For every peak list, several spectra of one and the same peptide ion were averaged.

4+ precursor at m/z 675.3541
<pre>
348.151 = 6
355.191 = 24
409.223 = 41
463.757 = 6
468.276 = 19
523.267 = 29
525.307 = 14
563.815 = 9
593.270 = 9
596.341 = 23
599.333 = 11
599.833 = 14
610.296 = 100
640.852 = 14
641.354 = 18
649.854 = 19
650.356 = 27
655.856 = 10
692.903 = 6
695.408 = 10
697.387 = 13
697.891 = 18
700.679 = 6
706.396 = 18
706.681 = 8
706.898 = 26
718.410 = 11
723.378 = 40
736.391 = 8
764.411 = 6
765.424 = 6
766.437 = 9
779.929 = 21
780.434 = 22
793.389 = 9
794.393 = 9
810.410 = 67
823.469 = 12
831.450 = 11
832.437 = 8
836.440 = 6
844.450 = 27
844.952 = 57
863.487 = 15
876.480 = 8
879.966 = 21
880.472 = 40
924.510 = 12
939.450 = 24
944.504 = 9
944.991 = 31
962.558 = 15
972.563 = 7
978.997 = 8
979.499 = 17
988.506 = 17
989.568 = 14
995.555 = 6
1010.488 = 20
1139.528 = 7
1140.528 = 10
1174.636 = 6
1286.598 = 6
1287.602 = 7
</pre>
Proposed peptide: (ac)-AQ(deam)ILLHGTLHATIFEAESLSNPHR
Match probability: 90%
Modified residues: acetylation on the N-terminus and deamidation on Q2 | Molecular formula: C120H188N34O37 | Monoisotopic mass: 2697.3875 Da | Explained intensity: 60% | Bonds covered: 11 of 23 | Protein match: Phospholipase D alpha 1 (PLD1, Q43270) | Taxon: Zea mays
Ions assigned:
348.151: FEA internal
409.223: y3
523.267: y4
593.270: y5-NH3
599.833: b11++
610.296: y5
641.354: b12-H2O++
650.356: b12++
697.891: b13-H2O++
706.898: b13++
723.378: y6
780.434: b14++
793.389: y7-NH3
794.393: y7-NH3 isotope
810.410: y7
836.440: b15-NH3++
844.952: b15++
880.472: b16++
939.450: y8
944.991: b17++
972.563: b9-H2O
979.499: b18-H2O++
988.506: b18++
1010.488: y9
1139.528: y10
1286.598: y11
1287.602: y11 isotope

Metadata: Species: Zea mays. Spectra were acquired by CID fragmentation.